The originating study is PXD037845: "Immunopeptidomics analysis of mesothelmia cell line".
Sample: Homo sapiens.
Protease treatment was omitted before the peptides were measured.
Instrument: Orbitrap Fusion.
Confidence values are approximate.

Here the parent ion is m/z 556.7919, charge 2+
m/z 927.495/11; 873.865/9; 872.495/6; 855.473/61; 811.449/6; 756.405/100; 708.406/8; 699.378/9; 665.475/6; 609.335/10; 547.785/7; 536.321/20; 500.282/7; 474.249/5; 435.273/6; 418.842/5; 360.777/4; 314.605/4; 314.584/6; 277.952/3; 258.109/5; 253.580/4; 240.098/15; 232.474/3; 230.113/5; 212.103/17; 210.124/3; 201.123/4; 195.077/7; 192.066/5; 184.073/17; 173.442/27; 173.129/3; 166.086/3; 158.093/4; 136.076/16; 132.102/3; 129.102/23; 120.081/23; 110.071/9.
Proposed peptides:
  QEVGYTIRF, probability 99%
Molecular formula: C51H77N13O15
Error: +2.7 ppm
Matched intensity: 56%
From protein: ATP-dependent RNA helicase DHX8 (DHX8, Q14562)
Residues: 640-648
Protein's organism: Homo sapiens
Measured neutral mass: 1111.569 Da
Order taken from the database: Q1-E2, I7-R8
Peak labels: immonium F 120.081; immonium Y 136.076; y1 166.086; a2 230.113; b2-H2O 240.098; b2 258.109; y3 435.273; b8^2 474.249; y4 536.321; parent-H2O^2 547.785; y5 699.378; y6 756.405; y7 855.473